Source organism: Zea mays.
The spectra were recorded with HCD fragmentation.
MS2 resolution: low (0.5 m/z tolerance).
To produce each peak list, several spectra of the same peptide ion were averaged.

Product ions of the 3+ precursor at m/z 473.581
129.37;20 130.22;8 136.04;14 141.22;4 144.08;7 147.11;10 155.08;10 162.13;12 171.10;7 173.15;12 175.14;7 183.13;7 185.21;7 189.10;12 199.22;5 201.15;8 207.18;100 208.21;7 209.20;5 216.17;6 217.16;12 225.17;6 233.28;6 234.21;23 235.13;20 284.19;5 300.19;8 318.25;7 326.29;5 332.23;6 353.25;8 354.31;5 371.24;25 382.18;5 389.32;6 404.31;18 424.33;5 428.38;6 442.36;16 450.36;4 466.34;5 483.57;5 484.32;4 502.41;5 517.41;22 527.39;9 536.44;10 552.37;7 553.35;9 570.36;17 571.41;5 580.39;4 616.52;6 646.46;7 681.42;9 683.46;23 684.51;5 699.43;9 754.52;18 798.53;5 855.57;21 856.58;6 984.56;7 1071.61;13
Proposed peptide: SFISETALQAHSK, confident
Mods: none; Explained intensity: 52%
Peak annotations: 147.11 y(1) | 207.18 a(2) | 216.17 y(2)-H2O | 217.16 b(2)-H2O or y(2)-NH3 | 234.21 y(2) | 353.25 y(3)-H2O | 371.24 y(3) | 424.33 y(4)-H2O | 428.38 y(8)^2+ | 442.36 y(4) | 527.39 y(10)-H2O^2+ | 536.44 y(10)^2+ | 552.37 y(5)-H2O | 553.35 y(5)-NH3 | 570.36 y(5) | 571.41 y(5) M+1 | 683.46 y(6) | 684.51 y(6) M+1 | 754.52 y(7) | 855.57 y(8) | 856.58 y(8) M+1 | 984.56 y(9) | 1071.61 y(10)